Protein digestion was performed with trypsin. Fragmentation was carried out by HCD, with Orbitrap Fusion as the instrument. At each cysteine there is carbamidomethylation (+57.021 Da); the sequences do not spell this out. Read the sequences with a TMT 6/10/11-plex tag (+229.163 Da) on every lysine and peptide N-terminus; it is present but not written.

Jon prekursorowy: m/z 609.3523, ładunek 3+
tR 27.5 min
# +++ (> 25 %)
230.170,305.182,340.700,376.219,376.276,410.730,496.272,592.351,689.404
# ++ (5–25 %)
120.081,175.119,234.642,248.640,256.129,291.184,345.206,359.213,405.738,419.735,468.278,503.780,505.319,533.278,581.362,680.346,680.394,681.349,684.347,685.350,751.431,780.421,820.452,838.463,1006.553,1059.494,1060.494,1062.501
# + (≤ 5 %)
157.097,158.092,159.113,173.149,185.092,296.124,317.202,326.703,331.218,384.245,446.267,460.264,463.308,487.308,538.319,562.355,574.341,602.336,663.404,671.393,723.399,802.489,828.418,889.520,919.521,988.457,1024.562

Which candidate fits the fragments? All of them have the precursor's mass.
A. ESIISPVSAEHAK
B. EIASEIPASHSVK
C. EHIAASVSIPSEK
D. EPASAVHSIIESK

Candidate C.

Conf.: almost certain, 99%
Ion assignments: 157.10 internal PS-CO; 185.09 internal PS; 230.17 intact tag; 248.64 b2++; 305.18 b3++; 331.22 a1+; 340.70 b4++; 345.21 y4++; 359.21 b1+; 376.22 b5++; 376.28 y1+; 410.73 b6-H2O++; 419.74 b6++; 460.26 b7-H2O++; 468.28 a2+; 487.31 y2-H2O+; 496.27 b2+; 503.78 b8-H2O++; 505.32 y2+; 538.32 y8++; 574.34 y3-H2O+; 581.36 a3+; 592.35 y3+; 671.39 y4-H2O+; 680.39 b4+; 689.40 y4+; 751.43 b5+; 802.49 y5+; 820.45 b6-H2O+; 838.46 b6+; 889.52 y6+; 919.52 b7-H2O+; 1006.55 b8-H2O+; 1024.56 b8+